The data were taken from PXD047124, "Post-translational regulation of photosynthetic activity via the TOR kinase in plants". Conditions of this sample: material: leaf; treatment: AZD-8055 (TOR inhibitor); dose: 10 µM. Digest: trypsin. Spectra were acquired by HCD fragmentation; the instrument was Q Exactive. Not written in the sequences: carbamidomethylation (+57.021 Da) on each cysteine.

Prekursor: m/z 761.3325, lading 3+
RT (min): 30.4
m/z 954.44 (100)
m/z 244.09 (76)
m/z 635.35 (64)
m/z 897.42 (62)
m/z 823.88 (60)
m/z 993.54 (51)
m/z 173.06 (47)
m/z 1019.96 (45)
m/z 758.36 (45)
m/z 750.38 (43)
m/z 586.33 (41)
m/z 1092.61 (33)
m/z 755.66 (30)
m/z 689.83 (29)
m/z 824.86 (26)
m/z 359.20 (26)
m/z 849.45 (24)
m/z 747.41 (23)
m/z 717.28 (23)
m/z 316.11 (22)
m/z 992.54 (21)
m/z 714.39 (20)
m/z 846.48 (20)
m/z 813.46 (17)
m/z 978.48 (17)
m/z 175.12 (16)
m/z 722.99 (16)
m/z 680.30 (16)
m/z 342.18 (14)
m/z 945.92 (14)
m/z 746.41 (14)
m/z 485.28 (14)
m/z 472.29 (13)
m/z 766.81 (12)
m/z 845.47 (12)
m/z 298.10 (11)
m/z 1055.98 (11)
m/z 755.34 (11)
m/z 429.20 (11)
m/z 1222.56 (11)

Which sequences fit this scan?
DGAMNFMHRDEEVDYLPSR
Chance of being right: 0.90

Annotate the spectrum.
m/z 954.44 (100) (y15^2+)
m/z 244.09 (76) (b3)
m/z 635.35 (64) (y5)
m/z 897.42 (62) (y14^2+)
m/z 823.88 (60) (y13^2+)
m/z 993.54 (51) (?)
m/z 173.06 (47) (b2)
m/z 1019.96 (45) (y16^2+)
m/z 758.36 (45) (y12^2+)
m/z 750.38 (43) (y6)
m/z 586.33 (41) (?)
m/z 1092.61 (33) (?)
m/z 755.66 (30) (p-NH3^3+)
m/z 689.83 (29) (y11^2+)
m/z 824.86 (26) (?)
m/z 359.20 (26) (y3)
m/z 849.45 (24) (y7)
m/z 747.41 (23) (?)
m/z 717.28 (23) (b12^2+)
m/z 316.11 (22) (?)
m/z 992.54 (21) (?)
m/z 714.39 (20) (?)
m/z 846.48 (20) (?)
m/z 813.46 (17) (?)
m/z 978.48 (17) (y8)
m/z 175.12 (16) (y1)
m/z 722.99 (16) (y18^3+)
m/z 680.30 (16) (y16^3+)
m/z 342.18 (14) (y3-NH3)
m/z 945.92 (14) (y15-NH3^2+)
m/z 746.41 (14) (?)
m/z 485.28 (14) (?)
m/z 472.29 (13) (y4)
m/z 766.81 (12) (b13^2+)
m/z 845.47 (12) (?)
m/z 298.10 (11) (?)
m/z 1055.98 (11) (?)
m/z 755.34 (11) (p-H2O^3+)
m/z 429.20 (11) (?)
m/z 1222.56 (11) (y10)